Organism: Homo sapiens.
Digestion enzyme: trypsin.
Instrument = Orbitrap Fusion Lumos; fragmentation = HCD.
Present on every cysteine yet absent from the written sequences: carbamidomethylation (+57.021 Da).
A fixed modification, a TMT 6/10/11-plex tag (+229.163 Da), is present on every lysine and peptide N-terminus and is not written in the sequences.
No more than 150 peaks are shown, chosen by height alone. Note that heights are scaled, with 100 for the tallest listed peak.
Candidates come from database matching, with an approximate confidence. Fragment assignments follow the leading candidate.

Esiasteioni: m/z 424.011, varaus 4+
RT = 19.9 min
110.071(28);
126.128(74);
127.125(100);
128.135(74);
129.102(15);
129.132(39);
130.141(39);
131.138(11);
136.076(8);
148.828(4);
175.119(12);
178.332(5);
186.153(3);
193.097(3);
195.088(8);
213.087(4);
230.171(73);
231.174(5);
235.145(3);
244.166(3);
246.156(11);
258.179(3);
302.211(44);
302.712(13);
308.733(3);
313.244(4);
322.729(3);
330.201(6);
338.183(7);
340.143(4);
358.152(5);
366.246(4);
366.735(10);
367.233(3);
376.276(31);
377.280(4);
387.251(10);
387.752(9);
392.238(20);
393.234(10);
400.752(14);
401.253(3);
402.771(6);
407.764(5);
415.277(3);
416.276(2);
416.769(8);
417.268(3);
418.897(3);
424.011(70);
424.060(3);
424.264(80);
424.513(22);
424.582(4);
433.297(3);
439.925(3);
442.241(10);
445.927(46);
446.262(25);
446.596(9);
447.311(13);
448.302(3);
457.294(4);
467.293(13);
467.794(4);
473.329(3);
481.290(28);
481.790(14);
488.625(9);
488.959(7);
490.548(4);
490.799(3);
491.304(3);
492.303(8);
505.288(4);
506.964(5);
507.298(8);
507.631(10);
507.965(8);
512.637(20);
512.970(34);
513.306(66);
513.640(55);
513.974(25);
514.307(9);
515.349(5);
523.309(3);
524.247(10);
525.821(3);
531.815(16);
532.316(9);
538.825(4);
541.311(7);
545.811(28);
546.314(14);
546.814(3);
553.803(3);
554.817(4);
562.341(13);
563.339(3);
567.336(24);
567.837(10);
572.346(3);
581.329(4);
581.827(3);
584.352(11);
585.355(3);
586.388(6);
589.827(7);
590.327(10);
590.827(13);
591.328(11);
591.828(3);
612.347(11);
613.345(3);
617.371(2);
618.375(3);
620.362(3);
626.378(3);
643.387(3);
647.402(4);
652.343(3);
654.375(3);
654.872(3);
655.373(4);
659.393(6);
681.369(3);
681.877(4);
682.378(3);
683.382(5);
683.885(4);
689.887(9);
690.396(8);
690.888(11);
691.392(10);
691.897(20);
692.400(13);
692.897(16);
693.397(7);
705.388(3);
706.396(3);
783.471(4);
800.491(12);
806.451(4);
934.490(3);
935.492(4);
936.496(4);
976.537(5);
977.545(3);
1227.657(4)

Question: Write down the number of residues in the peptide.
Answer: Peptide length = 9 residues.

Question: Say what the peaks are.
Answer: 376.276 is y1+ | 302.211 is y3++ | 366.735 is y4++ | 322.729 is b2++ | 366.246 is b3++ | 416.769 is b4++ | 481.290 is b5++ | 545.811 is b6++ | 581.329 is b7++ | 439.925 is b8+++ | 515.349 is y2-NH3+ | 258.179 is y2-NH3++ | 586.388 is y3-NH3+ | 407.764 is b4-H2O++ | 424.011 is parent++++ | 230.171 is whole tag | 126.128 is tag reporter | 127.125 is tag reporter | 128.135 is tag reporter | 129.132 is tag reporter | 130.141 is tag reporter | 131.138 is tag reporter | 231.174 is whole tag isotope | 302.712 is y3++ isotope | 367.233 is y4++ isotope | 377.280 is y1+ isotope | 417.268 is b4++ isotope | 424.264 is parent++++ isotope | 424.513 is parent++++ 2nd isotope | 481.790 is b5++ isotope | 546.314 is b6++ isotope | 546.814 is b6++ 2nd isotope | 581.827 is b7++ isotope

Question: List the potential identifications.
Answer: GKSTEEARK (firm, 99%)

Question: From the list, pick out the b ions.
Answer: b2, b3, b4, b5, b6, b7 and b8.

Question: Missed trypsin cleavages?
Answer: The missed-cleavage count is 2, with no cut after K2 and R8.

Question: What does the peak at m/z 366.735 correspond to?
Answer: m/z 366.735 is labelled y4++, which refers to the last 4 residues (EARK), charge 2+.

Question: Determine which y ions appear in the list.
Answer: y1, y3 and y4.